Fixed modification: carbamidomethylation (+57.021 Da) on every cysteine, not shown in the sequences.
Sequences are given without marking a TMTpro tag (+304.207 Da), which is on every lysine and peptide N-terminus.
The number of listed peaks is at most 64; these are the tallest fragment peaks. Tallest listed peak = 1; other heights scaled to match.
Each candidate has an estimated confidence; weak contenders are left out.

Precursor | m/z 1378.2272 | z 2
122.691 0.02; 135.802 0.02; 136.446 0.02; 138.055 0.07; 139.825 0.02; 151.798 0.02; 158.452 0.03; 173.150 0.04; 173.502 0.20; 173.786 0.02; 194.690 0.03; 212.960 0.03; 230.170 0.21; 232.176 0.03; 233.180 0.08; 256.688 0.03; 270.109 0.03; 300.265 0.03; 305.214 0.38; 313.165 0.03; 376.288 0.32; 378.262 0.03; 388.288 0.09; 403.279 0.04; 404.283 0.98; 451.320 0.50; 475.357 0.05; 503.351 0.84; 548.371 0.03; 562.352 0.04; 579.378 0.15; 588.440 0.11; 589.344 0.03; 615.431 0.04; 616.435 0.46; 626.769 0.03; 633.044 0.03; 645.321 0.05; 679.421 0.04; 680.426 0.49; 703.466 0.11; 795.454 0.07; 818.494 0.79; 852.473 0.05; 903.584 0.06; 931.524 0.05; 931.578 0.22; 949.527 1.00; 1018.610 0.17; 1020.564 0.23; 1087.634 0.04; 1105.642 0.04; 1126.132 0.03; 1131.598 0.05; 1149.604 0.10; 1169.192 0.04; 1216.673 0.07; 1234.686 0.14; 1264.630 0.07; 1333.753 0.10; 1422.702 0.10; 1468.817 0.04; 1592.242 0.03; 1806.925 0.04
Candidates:
1. VVISDISSEVGTDEAPGDTQK [almost certain]
Formula: C105[13C]14H197N25[15N]4O44; Calculated mass: 2754.4420 Da; Precursor error: -0.8 ppm; Matched intensity: 84%; Backbone bonds with an ion: 19 of 20; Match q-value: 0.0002; Order not fixed by the main ion series: G11-T12
Annotation:
122.691 0.02 = ?; 135.802 0.02 = ?; 136.446 0.02 = ?; 138.055 0.07 = ?; 139.825 0.02 = ?; 151.798 0.02 = ?; 158.452 0.03 = ?; 173.150 0.04 = ?; 173.502 0.20 = ?; 173.786 0.02 = ?; 194.690 0.03 = ?; 212.960 0.03 = ?; 230.170 0.21 = ?; 232.176 0.03 = ?; 233.180 0.08 = ?; 256.688 0.03 = ?; 270.109 0.03 = internal PGD; 300.265 0.03 = ?; 305.214 0.38 = whole tag; 313.165 0.03 = ?; 376.288 0.32 = a1; 378.262 0.03 = ?; 388.288 0.09 = ?; 403.279 0.04 = ?; 404.283 0.98 = b1; 451.320 0.50 = y1; 475.357 0.05 = a2; 503.351 0.84 = b2; 548.371 0.03 = ?; 562.352 0.04 = y2-NH3; 579.378 0.15 = y2; 588.440 0.11 = a3; 589.344 0.03 = ?; 615.431 0.04 = ?; 616.435 0.46 = b3; 626.769 0.03 = ?; 633.044 0.03 = ?; 645.321 0.05 = ?; 679.421 0.04 = ?; 680.426 0.49 = y3; 703.466 0.11 = b4; 795.454 0.07 = y4; 818.494 0.79 = b5; 852.473 0.05 = y5; 903.584 0.06 = a6; 931.524 0.05 = y6-H2O; 931.578 0.22 = b6; 949.527 1.00 = y6; 1018.610 0.17 = b7; 1020.564 0.23 = y7; 1087.634 0.04 = b8-H2O; 1105.642 0.04 = b8; 1126.132 0.03 = ?; 1131.598 0.05 = y8-H2O; 1149.604 0.10 = y8; 1169.192 0.04 = ?; 1216.673 0.07 = b9-H2O; 1234.686 0.14 = b9; 1264.630 0.07 = y9; 1333.753 0.10 = b10; 1422.702 0.10 = y11; 1468.817 0.04 = ?; 1592.242 0.03 = ?; 1806.925 0.04 = b15

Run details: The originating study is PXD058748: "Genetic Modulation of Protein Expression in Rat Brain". Taxonomy: Rattus norvegicus. The sample: material: whole brain. Protease: trypsin. Instrument: Orbitrap Fusion (fragmentation by HCD).